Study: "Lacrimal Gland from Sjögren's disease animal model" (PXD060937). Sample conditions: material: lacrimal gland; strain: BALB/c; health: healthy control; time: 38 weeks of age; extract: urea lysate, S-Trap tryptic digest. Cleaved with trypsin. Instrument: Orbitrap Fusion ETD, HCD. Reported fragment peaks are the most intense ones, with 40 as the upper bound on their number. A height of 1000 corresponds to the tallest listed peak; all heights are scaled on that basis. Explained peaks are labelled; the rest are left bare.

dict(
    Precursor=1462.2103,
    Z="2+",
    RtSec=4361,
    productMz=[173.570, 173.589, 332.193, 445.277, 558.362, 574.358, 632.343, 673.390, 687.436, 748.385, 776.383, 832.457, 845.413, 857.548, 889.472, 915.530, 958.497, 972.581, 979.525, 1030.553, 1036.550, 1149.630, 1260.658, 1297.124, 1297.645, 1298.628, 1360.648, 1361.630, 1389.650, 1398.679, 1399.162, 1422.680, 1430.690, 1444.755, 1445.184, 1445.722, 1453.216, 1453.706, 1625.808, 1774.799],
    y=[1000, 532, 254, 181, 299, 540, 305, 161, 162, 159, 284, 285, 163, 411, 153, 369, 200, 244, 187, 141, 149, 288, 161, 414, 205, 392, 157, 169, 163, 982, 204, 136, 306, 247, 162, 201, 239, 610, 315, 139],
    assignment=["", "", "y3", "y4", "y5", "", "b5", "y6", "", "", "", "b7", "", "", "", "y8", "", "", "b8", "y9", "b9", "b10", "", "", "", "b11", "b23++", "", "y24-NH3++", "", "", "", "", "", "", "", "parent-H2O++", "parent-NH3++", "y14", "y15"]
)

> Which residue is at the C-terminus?
Lysine, symbol K.

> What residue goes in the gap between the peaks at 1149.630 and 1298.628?
A difference of 148.998 is observed; it matches cysteine (C) with methylthio (MMTS) blocking, residue mass 148.997.

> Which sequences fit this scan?
KFIQDSIFGLC[Methylthio]PHMTEDNKDLIQGK - near certain